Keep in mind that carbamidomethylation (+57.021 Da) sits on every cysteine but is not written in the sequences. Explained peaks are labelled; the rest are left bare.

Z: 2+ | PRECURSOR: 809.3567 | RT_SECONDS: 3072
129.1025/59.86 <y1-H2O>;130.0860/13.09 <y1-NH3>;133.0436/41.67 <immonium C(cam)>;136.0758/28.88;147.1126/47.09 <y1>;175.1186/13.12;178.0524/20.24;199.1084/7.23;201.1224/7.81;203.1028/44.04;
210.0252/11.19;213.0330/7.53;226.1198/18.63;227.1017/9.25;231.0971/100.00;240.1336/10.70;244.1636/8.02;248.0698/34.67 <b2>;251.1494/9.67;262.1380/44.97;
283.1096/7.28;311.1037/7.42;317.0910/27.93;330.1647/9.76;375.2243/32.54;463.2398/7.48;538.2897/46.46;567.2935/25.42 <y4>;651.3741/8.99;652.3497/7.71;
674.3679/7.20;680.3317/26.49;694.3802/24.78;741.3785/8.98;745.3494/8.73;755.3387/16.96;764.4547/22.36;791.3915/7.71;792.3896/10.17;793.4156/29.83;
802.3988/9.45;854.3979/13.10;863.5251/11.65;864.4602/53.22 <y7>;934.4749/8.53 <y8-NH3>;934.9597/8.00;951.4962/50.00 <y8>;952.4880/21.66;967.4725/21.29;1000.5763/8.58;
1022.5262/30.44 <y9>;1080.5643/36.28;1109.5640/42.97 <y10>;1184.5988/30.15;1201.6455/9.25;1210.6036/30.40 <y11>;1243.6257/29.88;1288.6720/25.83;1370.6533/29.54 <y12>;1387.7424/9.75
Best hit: SCCTSASPTVCFLK
P(correct): 99%
Lower-ranked matches: none
Modified residues: only the fixed ones
Mass error: -0.5 ppm
Explained intensity: 34%
Bonds covered: 8 of 13
From protein: Vitamin D-binding protein (GC, P02774)
Taxon: Homo sapiens
Measured neutral mass: 1616.699 Da
Termini: one end was not made by the enzyme
Order not fixed by the main ion series: S1-C2, P8-V10, C11-L13

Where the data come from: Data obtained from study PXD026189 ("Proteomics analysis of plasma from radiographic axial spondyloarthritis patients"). Sampled organism(s): Homo sapiens. Sample conditions: material: depleted plasma; treatment: adalimumab; clinical group: axial spondyloarthritis, responder. Proteins were digested with trypsin. Acquisition was done on Q Exactive HF.